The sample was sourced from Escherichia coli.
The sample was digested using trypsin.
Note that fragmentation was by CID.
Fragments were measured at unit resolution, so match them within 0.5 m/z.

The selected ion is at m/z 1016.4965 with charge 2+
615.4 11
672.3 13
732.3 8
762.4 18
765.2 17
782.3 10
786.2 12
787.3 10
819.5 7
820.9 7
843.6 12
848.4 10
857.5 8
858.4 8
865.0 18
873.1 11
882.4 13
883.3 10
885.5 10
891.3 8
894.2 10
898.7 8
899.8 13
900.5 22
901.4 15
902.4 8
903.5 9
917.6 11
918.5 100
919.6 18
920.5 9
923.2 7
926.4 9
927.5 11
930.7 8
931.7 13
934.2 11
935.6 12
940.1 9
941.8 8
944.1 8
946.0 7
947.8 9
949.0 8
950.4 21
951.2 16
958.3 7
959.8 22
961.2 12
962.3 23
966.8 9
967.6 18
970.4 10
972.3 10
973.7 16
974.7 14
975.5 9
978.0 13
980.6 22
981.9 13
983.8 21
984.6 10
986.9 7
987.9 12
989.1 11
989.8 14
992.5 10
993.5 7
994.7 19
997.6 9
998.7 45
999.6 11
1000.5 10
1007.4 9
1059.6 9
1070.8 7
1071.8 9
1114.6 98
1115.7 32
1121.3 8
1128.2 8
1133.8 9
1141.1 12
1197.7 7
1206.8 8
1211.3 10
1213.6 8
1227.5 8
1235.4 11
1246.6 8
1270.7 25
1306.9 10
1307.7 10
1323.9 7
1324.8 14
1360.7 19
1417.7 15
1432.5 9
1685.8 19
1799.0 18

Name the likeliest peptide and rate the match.
DIASDLFGVVNDNPDIITN
Conf.: 0.99

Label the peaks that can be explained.
615.4 (b6) | 672.3 (y6) | 762.4 (b7) | 819.5 (b8) | 900.5 (b9-H2O) | 901.4 (y8) | 902.4 (y8 13C) | 918.5 (b9) | 919.6 (b9 13C) | 1007.4 (parent-H2O²⁺) | 1114.6 (y10) | 1115.7 (y10 13C) | 1213.6 (y11) | 1246.6 (b12) | 1270.7 (y12) | 1360.7 (b13) | 1417.7 (y13) | 1685.8 (b16) | 1799.0 (b17)